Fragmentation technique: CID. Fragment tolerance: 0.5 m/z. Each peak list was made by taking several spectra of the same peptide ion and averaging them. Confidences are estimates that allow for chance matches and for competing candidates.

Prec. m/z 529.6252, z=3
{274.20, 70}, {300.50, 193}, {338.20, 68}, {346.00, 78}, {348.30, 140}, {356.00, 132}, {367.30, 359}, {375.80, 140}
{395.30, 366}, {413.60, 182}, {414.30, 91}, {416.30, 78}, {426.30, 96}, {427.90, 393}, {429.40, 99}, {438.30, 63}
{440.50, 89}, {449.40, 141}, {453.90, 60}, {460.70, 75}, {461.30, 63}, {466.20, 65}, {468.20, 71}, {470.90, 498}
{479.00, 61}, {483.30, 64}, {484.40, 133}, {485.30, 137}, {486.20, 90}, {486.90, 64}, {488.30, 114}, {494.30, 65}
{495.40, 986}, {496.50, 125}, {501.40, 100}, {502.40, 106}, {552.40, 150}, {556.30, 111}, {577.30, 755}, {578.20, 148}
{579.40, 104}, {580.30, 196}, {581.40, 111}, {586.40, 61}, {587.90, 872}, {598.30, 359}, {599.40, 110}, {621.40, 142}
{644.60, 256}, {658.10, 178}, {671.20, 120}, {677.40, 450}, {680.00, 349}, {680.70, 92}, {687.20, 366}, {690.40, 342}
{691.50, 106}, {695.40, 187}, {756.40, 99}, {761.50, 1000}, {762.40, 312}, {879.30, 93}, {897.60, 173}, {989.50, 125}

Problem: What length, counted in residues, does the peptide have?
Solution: Residues: 15.

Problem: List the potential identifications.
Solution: EVAIANPMALPFVSK
Estimated confidence: high
Next best: none in contention

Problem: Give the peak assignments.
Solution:
- y6^2+, 346.00
- b7^2+, 348.30
- b4-H2O, 395.30
- b9-H2O^2+, 440.50
- b9^2+, 449.40
- b5-H2O, 466.20
- b5, 484.40
- y9^2+, 495.40
- y10^2+, 552.40
- y5, 577.30
- y5 M+1, 578.20
- b6-H2O, 580.30
- y11^2+, 587.90
- b6, 598.30
- b6 M+1, 599.40
- y12^2+, 644.60
- b13^2+, 677.40
- y13^2+, 680.00
- y6, 690.40
- y6 M+1, 691.50
- b7, 695.40
- y7, 761.50
- y7 M+1, 762.40
- b9, 897.60
- y9, 989.50

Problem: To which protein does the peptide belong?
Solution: Quinoprotein glucose dehydrogenase (gcd, P15877), residues 602 to 616.